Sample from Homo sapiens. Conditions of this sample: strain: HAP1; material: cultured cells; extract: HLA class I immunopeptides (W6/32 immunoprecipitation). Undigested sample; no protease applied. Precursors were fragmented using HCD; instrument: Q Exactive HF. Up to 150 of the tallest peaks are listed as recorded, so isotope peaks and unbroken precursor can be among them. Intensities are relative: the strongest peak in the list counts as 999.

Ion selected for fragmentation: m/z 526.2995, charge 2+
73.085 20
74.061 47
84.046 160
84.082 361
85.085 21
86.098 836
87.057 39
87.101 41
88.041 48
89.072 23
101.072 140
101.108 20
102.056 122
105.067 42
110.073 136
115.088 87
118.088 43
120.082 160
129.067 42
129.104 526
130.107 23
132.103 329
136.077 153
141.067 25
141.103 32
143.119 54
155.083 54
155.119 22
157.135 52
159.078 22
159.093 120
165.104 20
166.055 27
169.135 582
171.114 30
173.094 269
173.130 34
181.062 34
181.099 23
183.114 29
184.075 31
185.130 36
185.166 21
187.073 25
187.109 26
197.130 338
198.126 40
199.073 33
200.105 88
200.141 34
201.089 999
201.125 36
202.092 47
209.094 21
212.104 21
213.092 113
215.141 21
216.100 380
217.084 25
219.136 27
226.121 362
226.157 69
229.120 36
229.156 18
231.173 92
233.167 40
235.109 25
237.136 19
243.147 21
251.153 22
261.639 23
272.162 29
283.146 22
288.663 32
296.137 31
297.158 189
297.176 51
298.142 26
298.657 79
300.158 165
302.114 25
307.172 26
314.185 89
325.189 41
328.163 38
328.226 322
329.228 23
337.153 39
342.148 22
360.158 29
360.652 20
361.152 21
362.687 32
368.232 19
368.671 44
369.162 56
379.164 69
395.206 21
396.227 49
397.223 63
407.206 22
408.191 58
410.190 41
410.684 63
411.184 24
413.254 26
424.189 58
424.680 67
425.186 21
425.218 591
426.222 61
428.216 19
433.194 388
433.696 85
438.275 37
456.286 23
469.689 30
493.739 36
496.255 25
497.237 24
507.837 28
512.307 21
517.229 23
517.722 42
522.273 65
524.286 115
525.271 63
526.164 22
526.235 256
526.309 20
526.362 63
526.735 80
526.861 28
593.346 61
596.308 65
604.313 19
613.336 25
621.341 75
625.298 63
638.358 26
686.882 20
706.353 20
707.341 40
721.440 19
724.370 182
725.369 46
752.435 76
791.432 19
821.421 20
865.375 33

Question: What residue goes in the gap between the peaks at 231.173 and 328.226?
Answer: Gap: 97.053 | Match: proline (P) | Residue mass: 97.053

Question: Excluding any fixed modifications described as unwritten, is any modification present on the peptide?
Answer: Negative.

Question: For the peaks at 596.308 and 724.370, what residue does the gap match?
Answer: The gap equals 128.062 and corresponds to glutamine (Q), which has a residue mass of 128.059.

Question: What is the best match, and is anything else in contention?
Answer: AEVPQAQPVL, 99%

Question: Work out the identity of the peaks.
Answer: 132.103: y1 | 231.173: y2 | 328.226: y3 | 456.286: y4 | 752.435: y7 | 201.089: b2 | 300.158: b3 | 596.308: b6 | 724.370: b7 | 821.421: b8 | 438.275: y4-H2O | 638.358: y6-NH3 | 706.353: b7-H2O | 707.341: b7-NH3 | 173.094: a2 | 272.162: a3 | 297.158: int. PQA | 325.189: int. VPQ | 328.163: int. QAQ | 396.227: int. VPQA | 425.218: int. PQAQ | 522.273: int. PQAQP | 621.341: int. PQAQPV | 84.046: immonium E-H2O | 86.098: immonium L/I | 101.072: immonium Q | 102.056: immonium E | 87.101: immonium L/I isotope | 202.092: b2 isotope | 329.228: y3 isotope | 426.222: int. PQAQ isotope | 725.369: b7 isotope

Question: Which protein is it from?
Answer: Aspartate aminotransferase, cytoplasmic (GOT1, P17174), residues 8 to 17.

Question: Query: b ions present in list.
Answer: b2, b3, b6, b7 and b8.

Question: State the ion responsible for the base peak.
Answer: The peak at m/z 201.089 belongs to b2, i.e. the first 2 residues (AE), charge 1+.

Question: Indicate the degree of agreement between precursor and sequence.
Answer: Using the theoretical m/z of 526.2928, one obtains an error of +12.8 ppm.